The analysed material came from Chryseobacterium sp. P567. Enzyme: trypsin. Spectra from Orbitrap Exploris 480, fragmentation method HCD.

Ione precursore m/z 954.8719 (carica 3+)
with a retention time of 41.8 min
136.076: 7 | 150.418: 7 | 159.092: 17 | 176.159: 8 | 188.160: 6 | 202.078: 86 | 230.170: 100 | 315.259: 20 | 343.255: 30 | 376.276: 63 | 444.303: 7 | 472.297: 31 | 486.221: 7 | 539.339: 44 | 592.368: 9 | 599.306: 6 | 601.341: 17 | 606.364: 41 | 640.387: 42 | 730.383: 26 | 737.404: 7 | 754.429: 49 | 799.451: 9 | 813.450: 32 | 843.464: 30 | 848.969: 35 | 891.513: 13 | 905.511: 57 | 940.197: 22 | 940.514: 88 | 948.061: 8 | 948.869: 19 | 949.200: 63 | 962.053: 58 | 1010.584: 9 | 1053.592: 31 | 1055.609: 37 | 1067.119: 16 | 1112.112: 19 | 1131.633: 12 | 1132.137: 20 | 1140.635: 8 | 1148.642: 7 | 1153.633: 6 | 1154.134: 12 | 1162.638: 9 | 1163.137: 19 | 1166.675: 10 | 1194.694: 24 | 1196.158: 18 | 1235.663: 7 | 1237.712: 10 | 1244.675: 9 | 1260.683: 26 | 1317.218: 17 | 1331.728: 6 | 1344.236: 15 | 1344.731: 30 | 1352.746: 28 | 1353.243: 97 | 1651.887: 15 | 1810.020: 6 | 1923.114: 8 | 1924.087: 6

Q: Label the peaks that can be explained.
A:
- 376.28: y1
- 539.34: y2
- 640.39: y3
- 754.43: y4
- 940.51: y5
- 1053.59: y6
- 1166.68: y7
- 1237.71: y8
- 1651.89: y12
- 1010.58: y15^2
- 1067.12: y16^2
- 1131.63: y17^2
- 1196.16: y18^2
- 1260.68: y19^2
- 343.26: b1
- 472.30: b2
- 601.34: b3
- 730.38: b4
- 843.46: b5
- 1055.61: b7
- 606.36: b8^2
- 813.45: b12^2
- 848.97: b13^2
- 1810.02: b14
- 905.51: b14^2
- 1923.11: b15
- 962.05: b15^2
- 1112.11: b17^2
- 1162.64: b18^2
- 737.40: y4-NH3
- 1194.69: b8-NH3
- 1153.63: b18-H2O^2
- 1154.13: b18-NH3^2
- 1235.66: b19-NH3^2
- 315.26: a1
- 444.30: a2
- 948.87: prec-H2O^3
- 949.20: prec-NH3^3
- 486.22: int(PTSEA)
- 599.31: int(PTSEAI)
- 136.08: imm Y
- 159.09: imm W
- 230.17: cleaved tag
- 1132.14: y17^2 iso1
- 1163.14: b18^2 iso1

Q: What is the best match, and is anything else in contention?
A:
1. [TMT6plex]-LEEELIVRPTSEAIIWNTYK[TMT6plex] (confidence 99%)

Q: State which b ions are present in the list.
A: b1, b2, b3, b4, b5, b7, b8, b12, b13, b14, b15, b17 and b18.

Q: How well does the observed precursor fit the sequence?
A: Calc. m/z 954.8721, error -0.2 ppm.

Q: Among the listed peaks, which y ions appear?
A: y1, y2, y3, y4, y5, y6, y7, y8, y12, y15, y16, y17, y18 and y19.

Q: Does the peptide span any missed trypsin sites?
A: None were missed.